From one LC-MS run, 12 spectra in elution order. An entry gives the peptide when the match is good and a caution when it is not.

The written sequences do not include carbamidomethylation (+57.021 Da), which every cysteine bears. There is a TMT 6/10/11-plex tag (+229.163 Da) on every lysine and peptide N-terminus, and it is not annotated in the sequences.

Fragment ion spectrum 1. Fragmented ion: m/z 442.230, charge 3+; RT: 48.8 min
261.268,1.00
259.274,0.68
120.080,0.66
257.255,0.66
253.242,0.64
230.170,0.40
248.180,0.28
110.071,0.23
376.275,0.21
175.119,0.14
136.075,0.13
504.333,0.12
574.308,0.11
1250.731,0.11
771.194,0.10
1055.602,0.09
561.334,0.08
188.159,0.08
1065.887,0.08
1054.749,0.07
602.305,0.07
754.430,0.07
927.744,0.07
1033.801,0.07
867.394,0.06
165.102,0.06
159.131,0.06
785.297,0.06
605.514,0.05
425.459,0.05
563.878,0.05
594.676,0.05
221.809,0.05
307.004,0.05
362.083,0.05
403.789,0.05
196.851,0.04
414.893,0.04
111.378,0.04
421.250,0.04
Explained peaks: none
What it could be: none found

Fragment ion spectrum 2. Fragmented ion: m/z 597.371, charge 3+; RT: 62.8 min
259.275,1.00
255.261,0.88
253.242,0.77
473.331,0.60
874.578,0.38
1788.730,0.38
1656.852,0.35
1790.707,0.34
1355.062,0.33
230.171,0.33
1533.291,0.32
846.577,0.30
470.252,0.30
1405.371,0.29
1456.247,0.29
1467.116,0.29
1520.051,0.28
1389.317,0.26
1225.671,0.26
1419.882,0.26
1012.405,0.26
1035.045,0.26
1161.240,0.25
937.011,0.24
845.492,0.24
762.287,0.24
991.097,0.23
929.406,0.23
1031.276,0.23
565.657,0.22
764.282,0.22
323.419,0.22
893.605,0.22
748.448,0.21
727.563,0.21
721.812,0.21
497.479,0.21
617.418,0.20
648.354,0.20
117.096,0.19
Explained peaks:
473.331,y2 +PK
748.448,y5 +SST
845.492,y6 +P
874.578,b4
846.577,a4
230.171,cleaved tag
What it could be:
- KLSSAPSSTPK (0.70)

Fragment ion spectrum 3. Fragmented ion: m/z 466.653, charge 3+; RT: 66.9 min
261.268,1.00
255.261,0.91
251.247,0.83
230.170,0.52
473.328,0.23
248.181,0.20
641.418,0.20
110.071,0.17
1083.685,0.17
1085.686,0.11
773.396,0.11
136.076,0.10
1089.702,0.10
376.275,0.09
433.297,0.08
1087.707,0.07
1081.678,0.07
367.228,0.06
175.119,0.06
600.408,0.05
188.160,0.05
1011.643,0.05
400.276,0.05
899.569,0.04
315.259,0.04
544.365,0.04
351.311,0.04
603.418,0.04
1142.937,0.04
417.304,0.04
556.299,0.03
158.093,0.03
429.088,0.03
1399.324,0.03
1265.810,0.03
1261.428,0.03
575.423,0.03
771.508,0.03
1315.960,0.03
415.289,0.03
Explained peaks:
376.275,y1 +K
473.328,y2 +P
544.365,y3 +A
641.418,y4 +P
400.276,b2 +LG
315.259,a1
230.170,cleaved tag
What it could be:
- LGKPAPK (0.90)
Formula: C57[13C]12H119N12[15N]3O14
Theoretical neutral mass: 1396.9375 Da
Explained intensity: 20%
Species: Mytilus galloprovincialis

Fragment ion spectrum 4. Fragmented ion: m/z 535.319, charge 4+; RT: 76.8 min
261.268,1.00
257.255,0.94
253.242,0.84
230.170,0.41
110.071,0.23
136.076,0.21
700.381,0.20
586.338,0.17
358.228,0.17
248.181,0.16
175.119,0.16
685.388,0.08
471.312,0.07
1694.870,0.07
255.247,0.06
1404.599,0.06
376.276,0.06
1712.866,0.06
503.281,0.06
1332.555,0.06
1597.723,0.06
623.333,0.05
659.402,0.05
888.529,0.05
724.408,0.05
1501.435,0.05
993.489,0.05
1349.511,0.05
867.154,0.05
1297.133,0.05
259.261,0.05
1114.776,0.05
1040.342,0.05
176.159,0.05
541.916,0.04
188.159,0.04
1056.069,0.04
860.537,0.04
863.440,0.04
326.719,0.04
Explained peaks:
175.119,y1 +R
358.228,b1 +Q
471.312,b2 +L
586.338,b3 +D
700.381,b4 +N
863.440,b5 +Y
659.402,y4-NH3
136.076,immonium Y
230.170,cleaved tag
What it could be:
- QLDNYEIKSGKR (0.95)
Formula: C86[13C]12H163N22[15N]3O27
Theoretical neutral mass: 2137.2464 Da
Explained intensity: 25%
Species: Mytilus galloprovincialis

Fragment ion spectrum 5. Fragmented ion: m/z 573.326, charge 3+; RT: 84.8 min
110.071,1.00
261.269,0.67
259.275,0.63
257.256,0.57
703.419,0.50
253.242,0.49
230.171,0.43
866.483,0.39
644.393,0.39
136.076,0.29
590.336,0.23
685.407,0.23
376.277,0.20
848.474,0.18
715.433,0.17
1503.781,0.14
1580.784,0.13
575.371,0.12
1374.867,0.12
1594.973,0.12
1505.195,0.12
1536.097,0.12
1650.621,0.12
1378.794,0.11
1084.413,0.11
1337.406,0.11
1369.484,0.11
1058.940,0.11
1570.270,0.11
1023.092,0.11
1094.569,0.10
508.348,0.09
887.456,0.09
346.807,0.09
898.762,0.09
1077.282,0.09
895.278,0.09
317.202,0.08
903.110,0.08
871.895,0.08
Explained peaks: none
What it could be: no reliable match

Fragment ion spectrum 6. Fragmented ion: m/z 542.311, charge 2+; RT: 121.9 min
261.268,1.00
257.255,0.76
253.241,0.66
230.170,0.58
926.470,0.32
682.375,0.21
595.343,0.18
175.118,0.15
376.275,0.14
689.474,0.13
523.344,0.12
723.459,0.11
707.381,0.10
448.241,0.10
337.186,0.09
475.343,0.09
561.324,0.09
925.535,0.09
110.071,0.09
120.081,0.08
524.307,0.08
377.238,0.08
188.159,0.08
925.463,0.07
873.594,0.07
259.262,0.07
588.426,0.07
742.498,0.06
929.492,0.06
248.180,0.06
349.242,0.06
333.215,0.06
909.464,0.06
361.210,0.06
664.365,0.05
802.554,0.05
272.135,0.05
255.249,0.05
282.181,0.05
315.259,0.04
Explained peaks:
175.118,y1 +R
707.381,y6
377.238,b1 +F
524.307,b2 +F
595.343,b3 +A
682.375,b4 +S
272.135,y2-NH3
664.365,b4-H2O
349.242,a1
120.081,immonium F
230.170,cleaved tag
What it could be:
- FFASLNR (0.65)

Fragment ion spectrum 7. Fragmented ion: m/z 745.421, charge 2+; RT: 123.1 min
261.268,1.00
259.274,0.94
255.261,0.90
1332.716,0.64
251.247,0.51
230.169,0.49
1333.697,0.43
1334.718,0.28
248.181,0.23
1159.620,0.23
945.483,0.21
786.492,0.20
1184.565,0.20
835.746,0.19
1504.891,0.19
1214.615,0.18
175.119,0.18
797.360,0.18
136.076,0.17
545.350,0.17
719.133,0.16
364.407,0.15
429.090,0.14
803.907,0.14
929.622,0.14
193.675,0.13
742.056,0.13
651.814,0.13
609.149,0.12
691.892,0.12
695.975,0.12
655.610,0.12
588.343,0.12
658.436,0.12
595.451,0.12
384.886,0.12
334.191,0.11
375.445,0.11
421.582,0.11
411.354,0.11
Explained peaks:
175.119,y1 +R
945.483,y8
1159.620,y10 +TI
545.350,b3 +TTI
658.436,b4 +I
786.492,b5 +Q
230.169,cleaved tag
What it could be:
- TTIIQVVCGNR (0.75)

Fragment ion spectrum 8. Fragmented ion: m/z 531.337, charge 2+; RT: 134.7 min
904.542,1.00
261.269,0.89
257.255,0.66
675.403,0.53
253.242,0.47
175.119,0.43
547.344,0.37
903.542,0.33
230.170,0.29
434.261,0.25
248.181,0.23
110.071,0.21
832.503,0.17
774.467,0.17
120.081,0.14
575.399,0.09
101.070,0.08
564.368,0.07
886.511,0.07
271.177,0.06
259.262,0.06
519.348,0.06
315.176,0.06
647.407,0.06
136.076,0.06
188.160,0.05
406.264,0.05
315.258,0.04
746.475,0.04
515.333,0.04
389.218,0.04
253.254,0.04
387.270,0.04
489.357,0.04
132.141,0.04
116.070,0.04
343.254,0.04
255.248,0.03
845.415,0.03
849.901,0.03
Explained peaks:
175.119,y1 +R
387.270,y3 +VL
515.333,y4 +Q
434.261,b2 +GF
547.344,b3 +L
675.403,b4 +Q
774.467,b5 +V
271.177,y2-NH3
406.264,a2
519.348,a3
647.407,a4
746.475,a5
389.218,internal FLQ
101.070,immonium Q
120.081,immonium F
230.170,cleaved tag
What it could be:
- GFLQVLR (0.60)

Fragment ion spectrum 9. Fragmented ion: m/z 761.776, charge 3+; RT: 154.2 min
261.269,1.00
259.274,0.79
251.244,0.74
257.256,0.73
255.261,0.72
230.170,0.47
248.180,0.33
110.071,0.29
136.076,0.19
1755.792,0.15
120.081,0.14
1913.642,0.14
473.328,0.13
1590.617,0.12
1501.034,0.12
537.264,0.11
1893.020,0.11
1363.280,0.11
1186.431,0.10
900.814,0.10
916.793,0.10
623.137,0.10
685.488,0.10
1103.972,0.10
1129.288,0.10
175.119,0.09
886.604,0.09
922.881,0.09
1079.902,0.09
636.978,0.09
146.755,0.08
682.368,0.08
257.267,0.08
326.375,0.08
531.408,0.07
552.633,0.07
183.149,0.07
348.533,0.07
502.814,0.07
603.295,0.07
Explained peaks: none
What it could be: none found

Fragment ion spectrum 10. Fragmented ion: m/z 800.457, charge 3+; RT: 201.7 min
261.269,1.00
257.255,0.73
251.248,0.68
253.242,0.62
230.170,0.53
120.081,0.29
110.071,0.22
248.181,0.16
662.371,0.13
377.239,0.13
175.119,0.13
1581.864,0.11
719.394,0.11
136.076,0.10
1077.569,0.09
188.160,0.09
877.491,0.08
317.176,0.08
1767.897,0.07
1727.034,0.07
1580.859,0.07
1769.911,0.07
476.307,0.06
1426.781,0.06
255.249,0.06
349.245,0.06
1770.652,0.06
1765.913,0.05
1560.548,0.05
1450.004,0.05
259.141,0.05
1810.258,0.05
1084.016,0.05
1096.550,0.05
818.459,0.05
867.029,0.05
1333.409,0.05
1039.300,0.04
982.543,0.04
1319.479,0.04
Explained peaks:
175.119,y1 +R
877.491,y7
1077.569,y9 +AE
377.239,b1 +F
476.307,b2 +V
662.371,b4 +AD
719.394,b5 +G
818.459,b6 +V
259.141,y2-NH3
349.245,a1
120.081,immonium F
230.170,cleaved tag
What it could be:
- FVADGVFKAELNNFLTR (0.90)
Formula: C106[13C]8H177N25[15N]2O29
Theoretical neutral mass: 2398.3415 Da
Explained intensity: 26%
Species: Mytilus galloprovincialis

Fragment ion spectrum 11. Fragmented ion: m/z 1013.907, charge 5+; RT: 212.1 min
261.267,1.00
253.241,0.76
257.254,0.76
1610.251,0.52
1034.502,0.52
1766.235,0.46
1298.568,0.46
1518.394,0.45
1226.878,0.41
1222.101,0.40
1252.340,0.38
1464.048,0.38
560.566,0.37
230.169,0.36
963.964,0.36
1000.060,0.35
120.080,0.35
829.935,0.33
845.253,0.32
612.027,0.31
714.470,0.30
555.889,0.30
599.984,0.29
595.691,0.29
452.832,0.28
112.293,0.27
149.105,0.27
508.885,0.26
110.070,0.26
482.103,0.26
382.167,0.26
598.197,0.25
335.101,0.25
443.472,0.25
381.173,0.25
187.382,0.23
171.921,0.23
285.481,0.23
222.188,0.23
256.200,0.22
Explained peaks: none
What it could be: not identified

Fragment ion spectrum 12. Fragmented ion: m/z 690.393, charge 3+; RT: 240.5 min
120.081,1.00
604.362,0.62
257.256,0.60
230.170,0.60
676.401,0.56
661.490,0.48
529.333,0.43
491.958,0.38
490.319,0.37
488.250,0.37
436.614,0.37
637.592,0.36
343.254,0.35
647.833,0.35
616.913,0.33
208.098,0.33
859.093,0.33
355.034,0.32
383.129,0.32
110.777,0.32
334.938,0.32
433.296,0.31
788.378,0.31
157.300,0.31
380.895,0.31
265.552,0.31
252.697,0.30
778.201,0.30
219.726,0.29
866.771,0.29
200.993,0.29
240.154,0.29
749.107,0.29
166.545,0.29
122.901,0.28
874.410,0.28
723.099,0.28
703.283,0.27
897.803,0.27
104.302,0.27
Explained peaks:
433.296,y2 +GK
604.362,y4 +GN
343.254,b1 +I
529.333,b2 +W
676.401,b3 +F
120.081,immonium F
230.170,cleaved tag
What it could be:
- IWFPVFVAFEGNGK (0.45)

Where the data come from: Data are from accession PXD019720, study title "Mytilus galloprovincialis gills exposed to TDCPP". Sampled organism(s): Mytilus galloprovincialis. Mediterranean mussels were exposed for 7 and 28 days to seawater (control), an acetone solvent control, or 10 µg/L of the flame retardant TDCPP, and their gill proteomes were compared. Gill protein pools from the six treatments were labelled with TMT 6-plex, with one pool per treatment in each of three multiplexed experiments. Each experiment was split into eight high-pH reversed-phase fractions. Sample conditions: run type: fraction series; material: gills; mixed conditions: control, solvent control (acetone) and TDCPP 10 µg/L at 7 and 28 days; extract: high pH reversed-phase peptide fraction; fraction: fraction 8. Protease used: trypsin. Source instrument: LTQ Orbitrap Elite.